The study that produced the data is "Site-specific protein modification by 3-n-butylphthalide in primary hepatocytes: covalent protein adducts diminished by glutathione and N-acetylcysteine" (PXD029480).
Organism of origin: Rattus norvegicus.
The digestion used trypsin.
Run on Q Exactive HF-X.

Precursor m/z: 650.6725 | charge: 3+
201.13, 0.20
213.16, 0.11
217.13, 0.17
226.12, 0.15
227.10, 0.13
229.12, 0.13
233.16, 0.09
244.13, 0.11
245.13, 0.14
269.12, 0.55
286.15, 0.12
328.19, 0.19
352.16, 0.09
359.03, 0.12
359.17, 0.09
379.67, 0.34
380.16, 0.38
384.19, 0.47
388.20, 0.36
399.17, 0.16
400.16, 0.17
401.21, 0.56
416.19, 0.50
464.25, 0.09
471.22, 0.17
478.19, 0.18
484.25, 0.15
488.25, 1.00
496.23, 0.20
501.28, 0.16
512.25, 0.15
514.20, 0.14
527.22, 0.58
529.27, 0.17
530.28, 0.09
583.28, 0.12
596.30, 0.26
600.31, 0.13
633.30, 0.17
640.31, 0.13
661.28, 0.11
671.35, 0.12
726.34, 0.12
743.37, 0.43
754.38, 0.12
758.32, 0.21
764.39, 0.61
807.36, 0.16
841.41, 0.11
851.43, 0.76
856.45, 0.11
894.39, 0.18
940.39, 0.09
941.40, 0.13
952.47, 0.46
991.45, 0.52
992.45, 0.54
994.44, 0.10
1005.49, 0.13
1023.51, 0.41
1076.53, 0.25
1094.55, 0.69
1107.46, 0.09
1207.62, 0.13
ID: VVEPGNFIAATSLYSPER, 0.99
Bond coverage: 10 of 17 | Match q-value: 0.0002 | Source protein: D-beta-hydroxybutyrate dehydrogenase, mitochondrial (Bdh1, P29147) | Protein positions: 235-252 | Observed mass: 1948.996 Da | Order not fixed by the main ion series: V1-E3, P4-N6, L13-Y14, P16-R18
Fragment ions: [(488.25, "y4"), (851.43, "y7"), (1094.55, "y10"), (764.39, "y6"), (401.21, "y3"), (416.19, "int. PGNF"), (384.19, "y3-NH3"), (952.47, "y8"), (743.37, "b7"), (1023.51, "y9"), (596.30, "b6"), (1076.53, "y10-H2O"), (328.19, "b3"), (633.30, "y5-H2O"), (471.22, "y4-NH3"), (512.25, "y9 2+"), (226.12, "int. AAT-H2O"), (227.10, "int. EP"), (1207.62, "y11"), (600.31, "int. PGNFIA"), (1005.49, "y9-H2O"), (726.34, "b7-NH3"), (286.15, "y2-H2O"), (754.38, "y14-H2O 2+"), (856.45, "b8"), (244.13, "int. AAT"), (464.25, "b5-H2O")]